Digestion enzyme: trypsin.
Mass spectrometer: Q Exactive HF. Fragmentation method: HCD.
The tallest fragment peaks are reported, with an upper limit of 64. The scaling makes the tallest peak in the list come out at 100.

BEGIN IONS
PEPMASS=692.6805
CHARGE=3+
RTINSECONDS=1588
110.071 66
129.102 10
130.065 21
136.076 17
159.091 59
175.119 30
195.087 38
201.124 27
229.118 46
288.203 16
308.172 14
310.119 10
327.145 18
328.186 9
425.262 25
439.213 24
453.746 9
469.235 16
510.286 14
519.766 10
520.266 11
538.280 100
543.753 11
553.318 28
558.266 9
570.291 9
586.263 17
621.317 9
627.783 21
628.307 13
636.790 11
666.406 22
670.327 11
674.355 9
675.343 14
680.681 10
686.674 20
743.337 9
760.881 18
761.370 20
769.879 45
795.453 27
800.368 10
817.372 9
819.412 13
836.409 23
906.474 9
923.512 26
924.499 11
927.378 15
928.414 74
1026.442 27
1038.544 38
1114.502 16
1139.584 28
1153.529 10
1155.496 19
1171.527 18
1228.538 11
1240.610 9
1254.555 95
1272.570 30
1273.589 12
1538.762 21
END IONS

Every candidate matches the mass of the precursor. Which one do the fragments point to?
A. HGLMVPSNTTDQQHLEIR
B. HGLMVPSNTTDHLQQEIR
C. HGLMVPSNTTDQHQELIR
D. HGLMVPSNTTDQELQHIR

The answer is D, HGLMVPSNTTDQELQHIR.

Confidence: 99%
Labelled peaks: 110.07 imm. H; 175.12 y1; 195.09 b2; 288.20 y2; 308.17 b3; 425.26 y3; 439.21 b4; 453.75 y7-NH3++; 469.24 b9++; 510.29 a5; 519.77 y8++; 520.27 b5-H2O; 538.28 b5; 553.32 y4; 570.29 y9++; 666.41 y5; 686.67 prec-H2O+++; 760.88 y13-H2O++; 761.37 y13-NH3++; 769.88 y13++; 795.45 y6; 817.37 b15-H2O++; 819.41 y14++; 836.41 b8; 906.47 y7-NH3; 923.51 y7; 1038.54 y8; 1139.58 y9; 1153.53 b11; 1240.61 y10; 1538.76 y13